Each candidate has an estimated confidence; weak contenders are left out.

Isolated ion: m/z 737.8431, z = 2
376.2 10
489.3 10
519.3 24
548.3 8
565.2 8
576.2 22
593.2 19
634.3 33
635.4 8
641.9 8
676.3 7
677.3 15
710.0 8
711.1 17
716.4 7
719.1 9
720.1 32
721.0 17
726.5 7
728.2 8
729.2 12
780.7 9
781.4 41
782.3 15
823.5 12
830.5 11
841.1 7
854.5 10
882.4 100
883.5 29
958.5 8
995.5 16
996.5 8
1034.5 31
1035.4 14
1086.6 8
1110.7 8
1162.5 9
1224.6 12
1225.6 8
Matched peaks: [(519.3, "y5"), (634.3, "y6 +D"), (781.4, "y7 +F"), (882.4, "y8 +T"), (995.5, "y9 +L"), (1224.6, "y11 +DN"), (593.2, "b5"), (489.3, "y9-H2O 2+"), (576.2, "b5-NH3"), (676.3, "b6-H2O"), (677.3, "b6-NH3"), (565.2, "a5"), (729.2, "prec-H2O 2+"), (635.4, "y6 isotope"), (782.3, "y7 isotope"), (883.5, "y8 isotope"), (1225.6, "y11 isotope")]
Possible peptides:
1. SYDNLTFDGSSIR - 0.99
Modified residues: none | Bond coverage: 6 of 12 | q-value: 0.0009 | Protein: Glutamine synthetase (GRAN_3222, A0A4Q0SYR8) | Stretches of unproven order: S1-Y2, D3-N4, G9-R13

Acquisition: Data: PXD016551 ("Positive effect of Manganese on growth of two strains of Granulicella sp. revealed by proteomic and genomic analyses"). Taxon: Granulicella sp. Sample details: strain: WH15; genome: CP042596; material: cells (cytosolic protein extract); time: day 4 of growth; medium: PSYL5 medium. Proteolysis was carried out with trypsin. Setup: LTQ Orbitrap Velos, CID. Expect fragment mass errors of up to 0.5 m/z.